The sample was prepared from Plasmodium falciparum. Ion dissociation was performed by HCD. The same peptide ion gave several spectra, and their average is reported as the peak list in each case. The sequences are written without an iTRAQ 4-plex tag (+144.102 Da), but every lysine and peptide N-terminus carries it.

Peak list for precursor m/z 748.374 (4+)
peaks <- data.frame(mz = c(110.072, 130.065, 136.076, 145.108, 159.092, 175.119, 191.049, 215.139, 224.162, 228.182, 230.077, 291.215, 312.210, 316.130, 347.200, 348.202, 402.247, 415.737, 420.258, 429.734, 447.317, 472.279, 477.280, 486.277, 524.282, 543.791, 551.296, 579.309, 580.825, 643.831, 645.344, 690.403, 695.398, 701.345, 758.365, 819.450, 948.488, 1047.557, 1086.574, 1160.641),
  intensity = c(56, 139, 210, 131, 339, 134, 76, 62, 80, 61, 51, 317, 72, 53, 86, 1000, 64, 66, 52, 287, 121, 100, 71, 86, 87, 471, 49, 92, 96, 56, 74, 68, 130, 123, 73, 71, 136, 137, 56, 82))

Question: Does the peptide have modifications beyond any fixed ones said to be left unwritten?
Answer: No modifications to list.

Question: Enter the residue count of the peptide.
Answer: Number of residues: 20.

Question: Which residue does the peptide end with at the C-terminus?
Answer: Arginine (R).

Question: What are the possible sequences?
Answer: YKDYIDAEDNWEIVEENEKR
Confidence: 99%

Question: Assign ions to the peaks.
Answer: 175.12 (y1 +R) | 447.32 (y2 +K) | 224.16 (y2^2) | 690.40 (y4 +NE) | 819.45 (y5 +E) | 948.49 (y6 +E) | 1047.56 (y7 +V) | 524.28 (y7^2) | 1160.64 (y8 +I) | 580.83 (y8^2) | 645.34 (y9^2 +E) | 695.40 (b3 +YKD) | 348.20 (b3^2) | 429.73 (b4^2 +Y) | 486.28 (b5^2 +I) | 1086.57 (b6 +D) | 543.79 (b6^2) | 579.31 (b7^2 +A) | 643.83 (b8^2 +E) | 701.35 (b9^2 +D) | 758.37 (b10^2 +N) | 230.08 (internal DN) | 316.13 (internal WE) | 402.25 (internal EK) | 551.30 (internal KDY) | 136.08 (imm(Y)) | 159.09 (imm(W)) | 145.11 (tag ion)

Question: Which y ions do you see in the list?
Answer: y1, y2, y4, y5, y6, y7, y8 and y9.